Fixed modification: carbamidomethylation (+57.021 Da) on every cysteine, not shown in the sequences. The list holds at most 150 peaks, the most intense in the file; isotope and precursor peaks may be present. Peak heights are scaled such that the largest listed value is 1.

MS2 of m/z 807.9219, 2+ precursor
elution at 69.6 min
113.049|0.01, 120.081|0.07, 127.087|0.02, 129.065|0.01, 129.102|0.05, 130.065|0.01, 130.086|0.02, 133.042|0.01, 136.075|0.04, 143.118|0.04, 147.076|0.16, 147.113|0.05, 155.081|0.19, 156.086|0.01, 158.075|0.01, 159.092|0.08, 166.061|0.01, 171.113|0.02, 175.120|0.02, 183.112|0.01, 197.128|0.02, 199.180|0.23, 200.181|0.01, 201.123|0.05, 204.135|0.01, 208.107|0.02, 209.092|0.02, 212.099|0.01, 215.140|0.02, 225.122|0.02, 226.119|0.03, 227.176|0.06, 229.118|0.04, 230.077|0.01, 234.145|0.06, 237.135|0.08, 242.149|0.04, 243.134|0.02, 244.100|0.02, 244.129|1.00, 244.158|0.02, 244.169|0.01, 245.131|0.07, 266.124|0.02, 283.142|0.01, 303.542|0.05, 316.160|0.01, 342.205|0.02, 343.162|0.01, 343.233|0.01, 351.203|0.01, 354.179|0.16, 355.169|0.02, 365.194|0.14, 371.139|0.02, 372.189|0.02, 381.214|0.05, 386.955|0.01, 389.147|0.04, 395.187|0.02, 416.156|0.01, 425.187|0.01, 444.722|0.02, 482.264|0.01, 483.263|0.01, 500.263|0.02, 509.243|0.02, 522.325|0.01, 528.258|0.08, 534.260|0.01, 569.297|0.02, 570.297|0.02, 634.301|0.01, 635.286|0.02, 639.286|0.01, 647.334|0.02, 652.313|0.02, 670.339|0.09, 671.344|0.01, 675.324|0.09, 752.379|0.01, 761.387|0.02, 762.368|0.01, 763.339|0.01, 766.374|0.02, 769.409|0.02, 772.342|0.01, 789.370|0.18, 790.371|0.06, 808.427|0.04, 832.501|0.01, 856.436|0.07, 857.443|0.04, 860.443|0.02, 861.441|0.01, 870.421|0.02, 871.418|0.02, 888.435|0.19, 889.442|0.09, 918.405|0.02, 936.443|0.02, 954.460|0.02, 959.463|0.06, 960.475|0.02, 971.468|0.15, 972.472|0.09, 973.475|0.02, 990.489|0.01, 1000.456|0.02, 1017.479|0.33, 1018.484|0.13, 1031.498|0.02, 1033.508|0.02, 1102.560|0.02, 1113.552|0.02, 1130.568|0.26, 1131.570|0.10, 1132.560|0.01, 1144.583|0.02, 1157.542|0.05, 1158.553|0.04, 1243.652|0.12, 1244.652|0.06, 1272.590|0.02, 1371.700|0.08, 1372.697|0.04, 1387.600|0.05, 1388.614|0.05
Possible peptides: {"VHQYFNVELIQPGA": "90%"}
Modifications: none
Chemical formula: C75H111N19O21
Monoisotopic mass: 1613.8202 Da
Bonds covered: 11 of 13
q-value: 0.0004
Source protein: Complement C3 (C3, P01024)
Species: Homo sapiens
Precursor neutral mass: 1613.829 Da
Peak labels: 244.13 y3, 1017.48 b8, 1130.57 b9, 199.18 internal LI-CO, 155.08 internal PG, 888.44 b7, 789.37 b6, 147.08 y2, 354.18 y4-H2O, 365.19 b3, 1018.48 b8 isotope, 1243.65 b10, 1131.57 b9 isotope, 675.32 b5, 889.44 b7 isotope, 1371.70 b11, 237.14 b2, 528.26 b4, 120.08 immonium F, 245.13 y3 isotope, 1244.65 b10 isotope, 790.37 b6 isotope, 227.18 internal LI, 201.12 internal VE-CO, 1372.70 b11 isotope, 242.15 internal IQ, 229.12 internal VE, 136.08 immonium Y, 226.12 y3-H2O, 127.09 internal PG-CO, 266.12 internal HQ, 860.44 a7, 1000.46 b8-NH3, 225.12 internal EL-H2O, 647.33 a5, 509.24 b8++, 444.72 b7++, 871.42 b7-NH3, 243.13 internal EL, 372.19 y4, 342.21 internal VEL, 215.14 internal EL-CO, 500.26 a4, 870.42 b7-H2O, 283.14 internal QPG, 772.34 b6-NH3, 343.16 internal NVE, 861.44 a7 isotope, 200.18 internal LI-CO isotope, 156.09 internal PG isotope, 129.07 y2-H2O

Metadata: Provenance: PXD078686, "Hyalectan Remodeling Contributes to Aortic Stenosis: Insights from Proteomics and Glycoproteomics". Sample organism: Homo sapiens. Human aortic valve leaflets from heart transplant donors (controls) and from patients with calcific aortic valve disease, the latter split into noncalcified and calcified regions, were profiled by extracellular matrix proteomics to study hyalectan remodelling. This dataset holds the guanidine hydrochloride (core matrisome) extracts. Proteins were subjected to digestion with trypsin. Instrument = Q Exactive HF; fragmentation = HCD.